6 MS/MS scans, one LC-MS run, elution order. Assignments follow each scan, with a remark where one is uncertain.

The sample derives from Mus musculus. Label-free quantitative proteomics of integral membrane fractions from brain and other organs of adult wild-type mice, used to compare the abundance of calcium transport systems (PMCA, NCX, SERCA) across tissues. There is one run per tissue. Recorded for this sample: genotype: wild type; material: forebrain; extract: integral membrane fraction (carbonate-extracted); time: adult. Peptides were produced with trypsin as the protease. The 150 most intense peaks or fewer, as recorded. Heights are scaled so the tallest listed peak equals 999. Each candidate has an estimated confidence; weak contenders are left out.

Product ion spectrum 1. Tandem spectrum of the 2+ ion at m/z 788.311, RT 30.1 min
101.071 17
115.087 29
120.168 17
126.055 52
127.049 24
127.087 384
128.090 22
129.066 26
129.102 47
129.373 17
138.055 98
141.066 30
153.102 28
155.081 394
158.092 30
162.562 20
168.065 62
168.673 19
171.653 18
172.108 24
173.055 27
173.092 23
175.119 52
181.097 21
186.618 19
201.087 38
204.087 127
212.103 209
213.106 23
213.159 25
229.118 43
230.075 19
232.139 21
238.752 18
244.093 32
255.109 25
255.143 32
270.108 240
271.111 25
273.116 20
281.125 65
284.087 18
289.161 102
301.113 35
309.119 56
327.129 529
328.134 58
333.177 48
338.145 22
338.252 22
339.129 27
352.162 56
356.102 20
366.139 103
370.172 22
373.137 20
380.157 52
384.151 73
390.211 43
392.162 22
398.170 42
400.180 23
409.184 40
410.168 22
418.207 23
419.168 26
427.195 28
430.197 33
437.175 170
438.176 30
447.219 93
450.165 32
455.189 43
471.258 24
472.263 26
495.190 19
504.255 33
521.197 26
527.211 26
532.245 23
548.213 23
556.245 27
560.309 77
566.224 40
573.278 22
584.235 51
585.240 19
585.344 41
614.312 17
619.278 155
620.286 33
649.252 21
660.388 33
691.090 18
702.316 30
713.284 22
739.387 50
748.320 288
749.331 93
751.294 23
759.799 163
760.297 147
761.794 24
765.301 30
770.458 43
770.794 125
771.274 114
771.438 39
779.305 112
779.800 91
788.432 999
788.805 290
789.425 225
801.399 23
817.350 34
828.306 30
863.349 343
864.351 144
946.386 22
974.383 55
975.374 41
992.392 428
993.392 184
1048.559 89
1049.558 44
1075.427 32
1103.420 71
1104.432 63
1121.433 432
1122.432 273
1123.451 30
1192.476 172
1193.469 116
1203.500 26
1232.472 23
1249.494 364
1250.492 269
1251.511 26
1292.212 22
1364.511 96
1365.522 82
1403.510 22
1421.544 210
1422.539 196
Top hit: GPGDGAEEDES(fo)NTGGR - 0.60; or GPGDGAEEDESNT(fo)GGR - 0.25
The peaks do not settle the modification site.
Observed mass: 1574.607 Da
Identified fragments under the best match: 327.129 b4+, 1121.433 y10+, 992.392 y9+, 155.081 b2+, 127.087 a2+, 1249.494 y12+, 863.349 y8+, 748.320 y7+, 1122.432 y10+ iso1, 1250.492 y12+ iso1, 270.108 int. PGD, 1421.544 y14+, 212.103 b3+, 1422.539 y14+ iso1, 993.392 y9+ iso1, 1192.476 y11+, 437.175 b6-H2O+, 759.799 y15++, 619.278 y6+, 760.297 y15++ iso1, 864.351 y8+ iso1, 1193.469 y11+ iso1, 779.305 precursor-H2O++, 366.139 b5-H2O+, 289.161 y3+, 1364.511 y13+, 779.800 precursor-H2O++ iso1, 1365.522 y13+ iso1, 384.151 b5+, 1103.420 y10-H2O+, 1104.432 y10-H2O+ iso1, 328.134 b4+ iso1, 309.119 b4-H2O+, 974.383 y9-H2O+, 175.119 y1+, 584.235 b7+, 455.189 b6+, 390.211 y4+, 398.170 int. PGDGA, 975.374 y9-NH3+, 566.224 b7-H2O+, 201.087 int. AE, 301.113 int. GDGA, 504.255 y5+, 620.286 y6+ iso1, 244.093 int. DGA, 438.176 b6-H2O+ iso1, 158.092 y1-NH3+, 828.306 b9+, 427.195 a6+, 173.055 int. GD, 527.211 int. PGDGAE, 129.066 int. GA, 271.111 int. PGD iso1, 1232.472 y12-NH3+, 173.092 int. AE-CO, 751.294 y15-NH3++, 213.106 b3+ iso1, 128.090 a2+ iso1, 1403.510 y14-H2O+, 713.284 b8+, 232.139 y2+, 373.137 int. DGAE, 230.075 int. S(fo)N, 585.240 b7+ iso1, 101.071 int. GA-CO

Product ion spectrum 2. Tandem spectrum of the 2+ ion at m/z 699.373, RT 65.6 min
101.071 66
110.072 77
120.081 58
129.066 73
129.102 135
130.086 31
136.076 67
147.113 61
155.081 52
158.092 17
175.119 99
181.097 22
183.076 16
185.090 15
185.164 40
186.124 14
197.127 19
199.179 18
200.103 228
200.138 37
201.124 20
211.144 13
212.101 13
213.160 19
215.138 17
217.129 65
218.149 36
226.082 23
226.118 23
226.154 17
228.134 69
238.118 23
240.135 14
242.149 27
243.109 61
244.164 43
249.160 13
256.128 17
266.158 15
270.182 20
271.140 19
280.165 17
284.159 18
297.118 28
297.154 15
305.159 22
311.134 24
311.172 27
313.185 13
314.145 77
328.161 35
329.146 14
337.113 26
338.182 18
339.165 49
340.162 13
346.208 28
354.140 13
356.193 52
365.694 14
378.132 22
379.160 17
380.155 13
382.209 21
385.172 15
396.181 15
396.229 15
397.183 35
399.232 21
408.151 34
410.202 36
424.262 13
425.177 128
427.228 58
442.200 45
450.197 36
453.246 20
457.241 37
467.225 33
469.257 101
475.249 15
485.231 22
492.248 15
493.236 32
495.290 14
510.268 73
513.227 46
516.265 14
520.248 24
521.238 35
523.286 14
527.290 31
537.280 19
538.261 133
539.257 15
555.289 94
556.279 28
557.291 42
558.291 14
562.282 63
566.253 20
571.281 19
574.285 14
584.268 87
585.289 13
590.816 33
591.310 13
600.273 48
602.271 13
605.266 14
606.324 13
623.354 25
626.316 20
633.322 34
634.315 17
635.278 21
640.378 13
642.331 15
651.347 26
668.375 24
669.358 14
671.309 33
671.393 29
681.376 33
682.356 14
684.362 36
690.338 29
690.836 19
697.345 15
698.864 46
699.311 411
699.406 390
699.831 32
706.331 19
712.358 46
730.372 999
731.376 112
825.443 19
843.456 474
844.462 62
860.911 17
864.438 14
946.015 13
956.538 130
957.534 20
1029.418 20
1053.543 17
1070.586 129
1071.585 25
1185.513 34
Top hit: GAAQNIIPAST(fo)GAAK - 0.60; or GAAQNIIPAS(fo)TGAAK - 0.30
The peaks do not settle the modification site.
Observed mass: 1396.731 Da
Identified fragments under the best match: 730.372 y8+, 843.456 y9+, 200.103 b3+, 129.102 y1-H2O+, 538.261 b6-NH3+, 956.538 y10+, 1070.586 y11+, 425.177 b5-NH3+, 731.376 y8+ iso1, 555.289 b6+, 314.145 int. AQN, 129.066 b2+, 228.134 int. NI, 101.071 a2+, 562.282 y6+, 844.462 y9+ iso1, 147.113 y1+, 243.109 int. QN, 427.228 int. AQNI, 356.193 int. QNI, 513.227 int. PAST(fo)GA, 712.358 y8-H2O+, 442.200 b5+, 457.241 y5-H2O+, 200.138 y2-H2O+, 218.149 y2+, 328.161 b4+, 633.322 y7+, 590.816 y12-H2O++, 527.290 a6+, 130.086 y1-NH3+, 346.208 y4+, 651.347 b7-NH3+, 1071.585 y11+ iso1, 311.134 b4-NH3+, 668.375 b7+, 238.118 int. PAS-H2O, 201.124 y2-NH3+, 957.534 y10+ iso1, 825.443 y9-H2O+, 271.140 int. AAQ, 537.280 b6-H2O+, 256.128 int. PAS, 385.172 int. PAST(fo), 475.249 y5+, 365.694 y8++, 329.146 int. T(fo)GAA, 591.310 y12-NH3++, 640.378 a7+, 211.144 int. IP

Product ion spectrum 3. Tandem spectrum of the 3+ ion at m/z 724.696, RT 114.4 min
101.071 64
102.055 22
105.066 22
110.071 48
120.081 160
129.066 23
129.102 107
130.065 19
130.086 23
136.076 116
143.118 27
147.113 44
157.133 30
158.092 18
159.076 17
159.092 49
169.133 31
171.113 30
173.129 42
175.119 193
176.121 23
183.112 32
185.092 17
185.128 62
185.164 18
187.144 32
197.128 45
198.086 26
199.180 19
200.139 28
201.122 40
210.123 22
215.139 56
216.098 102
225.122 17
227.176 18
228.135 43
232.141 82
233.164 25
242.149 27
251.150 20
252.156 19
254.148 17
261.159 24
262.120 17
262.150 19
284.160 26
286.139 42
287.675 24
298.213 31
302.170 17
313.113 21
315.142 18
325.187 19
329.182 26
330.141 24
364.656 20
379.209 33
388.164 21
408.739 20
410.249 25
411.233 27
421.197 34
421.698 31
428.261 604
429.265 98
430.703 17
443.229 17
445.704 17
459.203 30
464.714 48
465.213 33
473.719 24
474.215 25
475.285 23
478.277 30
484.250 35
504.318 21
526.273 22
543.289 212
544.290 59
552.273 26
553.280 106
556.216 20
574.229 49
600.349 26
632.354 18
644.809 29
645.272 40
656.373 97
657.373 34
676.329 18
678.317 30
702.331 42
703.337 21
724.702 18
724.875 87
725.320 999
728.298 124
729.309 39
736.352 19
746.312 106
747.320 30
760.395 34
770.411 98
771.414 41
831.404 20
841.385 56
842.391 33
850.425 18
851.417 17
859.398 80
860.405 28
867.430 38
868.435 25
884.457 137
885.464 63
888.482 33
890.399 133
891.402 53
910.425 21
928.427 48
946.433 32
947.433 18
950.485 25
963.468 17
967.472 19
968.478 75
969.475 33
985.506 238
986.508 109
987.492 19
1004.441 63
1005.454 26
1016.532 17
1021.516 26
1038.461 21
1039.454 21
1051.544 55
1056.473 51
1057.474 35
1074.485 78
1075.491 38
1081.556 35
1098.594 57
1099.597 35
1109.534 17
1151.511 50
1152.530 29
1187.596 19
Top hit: (fo)-KAC(cam)ADATLSQITNNIDPVGR - 0.50
Observed mass: 2171.066 Da
Identified fragments: 428.261 y4+, 985.506 y9+, 543.289 y5+, 175.119 y1+, 884.457 y8+, 728.298 b7-H2O+, 986.508 y9+ iso1, 129.102 a1+, 746.312 b7+, 216.098 int. SQ, 770.411 y7+, 429.265 y4+ iso1, 656.373 y6+, 232.141 y2+, 859.398 b8+, 1074.485 b10+, 968.478 y9-NH3+, 101.071 Q immonium, 885.464 y8+ iso1, 544.290 y5+ iso1, 1098.594 y10+, 215.139 int. TL, 841.385 b8-H2O+, 1056.473 b10-H2O+, 574.229 b5+, 928.427 b9-H2O+, 464.714 b9-H2O++, 197.128 int. PV, 228.135 b2+, 173.129 int. LS-CO, 771.414 y7+ iso1, 201.122 int. LS, 645.272 b6+, 867.430 y8-NH3+, 1075.491 b10+ iso1, 1057.474 b10-H2O+ iso1, 1099.597 y10+ iso1, 1081.556 y10-NH3+, 484.250 y9-H2O++, 657.373 y6+ iso1, 421.197 b8-H2O++, 842.391 b8-H2O+ iso1, 465.213 b9-H2O++ iso1, 969.475 y9-NH3+ iso1, 183.112 int. LS-H2O, 946.433 b9+, 187.144 int. TL-CO, 421.698 b8-H2O++ iso1, 169.133 int. PV-CO, 747.320 b7+ iso1, 459.203 b4+, 644.809 b12++, 200.139 a2+, 860.405 b8+ iso1, 411.233 y4-NH3+, 242.149 int. QI, 329.182 int. LSQ, 284.160 int. TLS-H2O, 198.086 int. SQ-H2O, 868.435 y8-NH3+ iso1, 410.249 y4-H2O+, 473.719 b9++, 330.141 int. TNN, 176.121 y1+ iso1, 210.123 b2-H2O+, 388.164 b3+, 364.656 b7-H2O++, 831.404 a8+, 556.216 b5-H2O+, 158.092 y1-NH3+, 947.433 b9+ iso1, 254.148 int. PVG, 302.170 int. TLS

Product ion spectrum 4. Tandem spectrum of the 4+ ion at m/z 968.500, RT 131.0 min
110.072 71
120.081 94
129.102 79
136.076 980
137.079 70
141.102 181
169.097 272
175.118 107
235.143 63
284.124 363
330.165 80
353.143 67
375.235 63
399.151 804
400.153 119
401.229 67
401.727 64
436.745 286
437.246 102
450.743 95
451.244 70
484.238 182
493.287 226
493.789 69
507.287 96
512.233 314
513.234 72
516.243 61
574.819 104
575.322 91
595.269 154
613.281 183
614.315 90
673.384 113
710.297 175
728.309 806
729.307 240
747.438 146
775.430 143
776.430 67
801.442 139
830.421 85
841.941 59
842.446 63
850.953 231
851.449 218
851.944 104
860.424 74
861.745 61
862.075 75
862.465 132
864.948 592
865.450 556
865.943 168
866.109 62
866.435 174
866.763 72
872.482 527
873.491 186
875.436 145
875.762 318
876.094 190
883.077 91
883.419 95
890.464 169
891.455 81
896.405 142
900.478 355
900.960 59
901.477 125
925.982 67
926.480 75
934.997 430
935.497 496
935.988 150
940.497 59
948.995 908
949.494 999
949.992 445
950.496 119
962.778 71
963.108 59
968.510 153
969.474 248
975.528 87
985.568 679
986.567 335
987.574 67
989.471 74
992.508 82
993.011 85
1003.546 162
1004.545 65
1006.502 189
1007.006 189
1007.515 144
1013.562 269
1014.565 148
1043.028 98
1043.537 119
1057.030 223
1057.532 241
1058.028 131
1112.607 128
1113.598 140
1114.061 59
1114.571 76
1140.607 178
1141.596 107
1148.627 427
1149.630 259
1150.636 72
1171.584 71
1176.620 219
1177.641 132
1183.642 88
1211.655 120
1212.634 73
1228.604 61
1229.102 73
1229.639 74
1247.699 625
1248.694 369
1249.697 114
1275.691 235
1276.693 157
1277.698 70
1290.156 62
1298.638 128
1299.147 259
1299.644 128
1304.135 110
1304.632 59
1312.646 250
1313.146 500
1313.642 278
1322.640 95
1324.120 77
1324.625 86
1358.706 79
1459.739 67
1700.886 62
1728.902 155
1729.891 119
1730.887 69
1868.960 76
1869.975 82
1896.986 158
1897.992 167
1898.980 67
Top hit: KGSITSVQAIYVPADDLTDPAPATTFAHLDATT(fo)VLSR - 0.70; or KGSITSVQAIYVPADDLTDPAPATTFAHLDATTVLS(fo)R - 0.10
The peaks do not settle the modification site.
Observed mass: 3869.971 Da
Identified fragments under the best match: 949.494 y18++ iso1, 136.076 Y immonium, 948.995 y18++, 399.151 int. PADD, 985.568 b10+, 1247.699 b12+, 864.948 y16++, 865.450 y16++ iso1, 872.482 b9+, 1313.146 y25++ iso1, 949.992 y18++ iso2, 1148.627 b11+, 1248.694 b12+ iso1, 284.124 int. PAD, 900.478 y17++, 986.567 b10+ iso1, 875.762 y25+++ iso1, 512.233 int. PADDL, 436.745 b9++, 1313.642 y25++ iso2, 169.097 b2-NH3+, 1149.630 b11+ iso1, 1312.646 y25++, 1057.532 y20++ iso1, 493.287 b10++, 1057.030 y20++, 876.094 y25+++ iso2, 1007.006 y19++ iso1, 1006.502 y19++, 873.491 b9+ iso1, 613.281 int. PADDLT, 1140.607 y10+, 890.464 y8+, 1897.992 y18+ iso1, 1003.546 y9+, 1896.986 y18+, 1728.902 y16+, 875.436 y25+++, 1007.515 y19++ iso2, 775.430 y7+, 801.442 b8+, 1058.028 y20++ iso2, 1211.655 y11+, 950.496 y18++ iso3, 400.153 int. PADD iso1, 1729.891 y16+ iso1, 1249.697 b12+ iso2, 673.384 b7+, 1304.135 y25-NH3++, 175.118 y1+, 574.819 b11++, 437.246 b9++ iso1, 120.081 F immonium, 575.322 b11++ iso1, 891.455 y17-H2O++, 330.165 int. DLT, 1358.706 y12+, 1229.102 y23++ iso1, 513.234 int. PADDL iso1, 1150.636 b11+ iso2, 110.072 H immonium, 137.079 Y immonium iso1, 1730.887 y16+ iso2, 493.789 b10++ iso1, 401.229 b8++, 1898.980 y18+ iso2, 776.430 y7+ iso1, 1459.739 y13+, 987.574 b10+ iso2, 1004.545 y9+ iso1, 401.727 b8++ iso1, 375.235 y3+, 235.143 b5-H2O++, 1228.604 y23++, 1304.632 y25-NH3++ iso1, 940.497 y18-NH3++

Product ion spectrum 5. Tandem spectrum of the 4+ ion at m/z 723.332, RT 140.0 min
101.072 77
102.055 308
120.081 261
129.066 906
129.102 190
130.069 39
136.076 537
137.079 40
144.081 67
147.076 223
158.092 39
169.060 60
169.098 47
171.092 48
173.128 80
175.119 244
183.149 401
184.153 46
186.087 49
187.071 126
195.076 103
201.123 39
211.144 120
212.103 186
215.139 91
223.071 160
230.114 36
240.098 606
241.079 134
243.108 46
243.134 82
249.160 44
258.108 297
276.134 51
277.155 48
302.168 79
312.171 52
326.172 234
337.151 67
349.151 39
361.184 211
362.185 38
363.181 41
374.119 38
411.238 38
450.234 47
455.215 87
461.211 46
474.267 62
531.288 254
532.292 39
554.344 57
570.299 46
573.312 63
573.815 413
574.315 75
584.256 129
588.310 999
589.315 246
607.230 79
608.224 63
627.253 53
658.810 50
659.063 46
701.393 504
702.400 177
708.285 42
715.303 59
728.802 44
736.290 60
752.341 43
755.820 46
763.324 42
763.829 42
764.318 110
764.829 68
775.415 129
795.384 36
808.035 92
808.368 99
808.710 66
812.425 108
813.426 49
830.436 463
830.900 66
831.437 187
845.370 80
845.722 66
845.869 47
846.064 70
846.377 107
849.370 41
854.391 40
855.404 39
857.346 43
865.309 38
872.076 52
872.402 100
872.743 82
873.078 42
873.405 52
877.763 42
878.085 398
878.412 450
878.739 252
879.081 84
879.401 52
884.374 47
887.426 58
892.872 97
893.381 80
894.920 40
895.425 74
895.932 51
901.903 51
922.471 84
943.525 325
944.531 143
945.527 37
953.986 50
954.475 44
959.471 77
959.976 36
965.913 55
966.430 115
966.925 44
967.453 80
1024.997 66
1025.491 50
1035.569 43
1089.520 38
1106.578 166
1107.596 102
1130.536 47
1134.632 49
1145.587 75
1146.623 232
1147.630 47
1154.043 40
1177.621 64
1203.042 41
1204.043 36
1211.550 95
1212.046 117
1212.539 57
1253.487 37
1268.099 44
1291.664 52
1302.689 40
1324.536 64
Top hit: EQPLDEEMKEAFQNAYLELGGLGER plus an aluminium ion in place of three protons (+23.958 Da), site not determined - 0.90
Observed mass: 2889.299 Da
Identified fragments: 588.310 y6+, 240.098 b2-H2O+, 136.076 Y immonium, 701.393 y7+, 830.436 y8+, 183.149 int. PL-CO, 943.525 y9+, 102.055 a1+, 258.108 b2+, 120.081 F immonium, 531.288 y5+, 589.315 y6+ iso1, 175.119 y1+, 361.184 y3+, 831.437 y8+ iso1, 702.400 y7+ iso1, 1106.578 y10+, 944.531 y9+ iso1, 241.079 b2-NH3+, 187.071 int. GE, 211.144 int. PL, 812.425 y8-H2O+, 892.872 b15++, 215.139 int. LE-CO, 243.134 int. LE, 893.381 b15++ iso1, 607.230 b5+, 101.072 Q immonium, 337.151 b3-H2O+, 1177.621 y11+, 1324.536 b11+, 474.267 y4+, 169.060 int. GE-H2O, 627.253 b10++, 1291.664 y12+, 276.134 int. FQ, 186.087 int. NA, 813.426 y8-H2O+ iso1, 277.155 int. YL, 450.234 b4-H2O+, 243.108 int. QN, 570.299 y6-H2O+, 184.153 int. PL-CO iso1, 461.211 int. AFQN, 659.063 y23++++, 249.160 int. YL-CO, 857.346 b14++, 137.079 Y immonium iso1, 349.151 int. NAY, 532.292 y5+ iso1, 158.092 y1-NH3+, 362.185 y3+ iso1, 865.309 b7+, 1253.487 b10+, 945.527 y9+ iso2, 230.114 a2+

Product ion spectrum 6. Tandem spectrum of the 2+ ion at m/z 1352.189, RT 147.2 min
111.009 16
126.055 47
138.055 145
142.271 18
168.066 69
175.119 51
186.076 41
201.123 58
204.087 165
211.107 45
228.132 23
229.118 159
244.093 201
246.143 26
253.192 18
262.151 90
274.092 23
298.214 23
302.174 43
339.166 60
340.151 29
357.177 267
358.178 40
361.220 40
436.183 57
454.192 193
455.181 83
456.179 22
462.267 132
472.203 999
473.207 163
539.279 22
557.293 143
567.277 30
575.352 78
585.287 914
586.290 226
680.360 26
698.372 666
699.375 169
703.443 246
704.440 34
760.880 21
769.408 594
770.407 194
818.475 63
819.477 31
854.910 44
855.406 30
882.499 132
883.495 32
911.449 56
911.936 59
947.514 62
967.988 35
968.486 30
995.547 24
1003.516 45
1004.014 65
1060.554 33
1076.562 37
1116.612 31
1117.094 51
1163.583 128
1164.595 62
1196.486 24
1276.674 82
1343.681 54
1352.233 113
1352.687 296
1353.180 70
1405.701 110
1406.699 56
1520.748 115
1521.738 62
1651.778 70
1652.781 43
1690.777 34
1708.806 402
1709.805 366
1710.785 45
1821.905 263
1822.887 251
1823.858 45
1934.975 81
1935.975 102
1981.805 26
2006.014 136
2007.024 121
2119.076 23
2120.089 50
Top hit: (fo)-SLQDIIAILGMDELSEEDKLTVSR - 0.90
Mods: formylation on the N-terminus; Formula: C115H195N29O43S; Intensity explained: 83%; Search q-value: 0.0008; Observed mass: 2702.363 Da
Identified fragments: 472.203 b4+, 585.287 b5+, 698.372 b6+, 769.408 b7+, 1708.806 y15+, 1709.805 y15+ iso1, 357.177 b3+, 1821.905 y16+, 703.443 y6+, 586.290 b5+ iso1, 244.093 int. QD, 770.407 b7+ iso1, 454.192 b4-H2O+, 699.375 b6+ iso1, 473.207 b4+ iso1, 229.118 b2+, 557.293 a5+, 2006.014 y18+, 462.267 y4+, 882.499 b8+, 1163.583 y10+, 2007.024 y18+ iso1, 1520.748 y13+, 1405.701 y12+, 1935.975 y17+ iso1, 262.151 y2+, 455.181 b4-NH3+, 1276.674 y11+, 1934.975 y17+, 575.352 y5+, 1651.778 y14+, 1004.014 y18++ iso1, 818.475 y7+, 1521.738 y13+ iso1, 947.514 y8+, 1164.595 y10+ iso1, 339.166 b3-H2O+, 201.123 a2+, 911.449 y16++, 1406.699 y12+ iso1, 1343.681 precursor-NH3++, 175.119 y1+, 2120.089 y19+ iso1, 211.107 b2-H2O+, 1003.516 y18++, 854.910 y15++, 1652.781 y14+ iso1, 358.178 b3+ iso1, 361.220 y3+, 1076.562 y9+, 967.988 y17++, 1690.777 y15-H2O+, 704.440 y6+ iso1, 883.495 b8+ iso1, 819.477 y7+ iso1, 567.277 b5-H2O+, 968.486 y17++ iso1, 855.406 y15++ iso1, 340.151 b3-NH3+, 680.360 b6-H2O+, 298.214 int. IIA, 2119.076 y19+, 760.880 y13++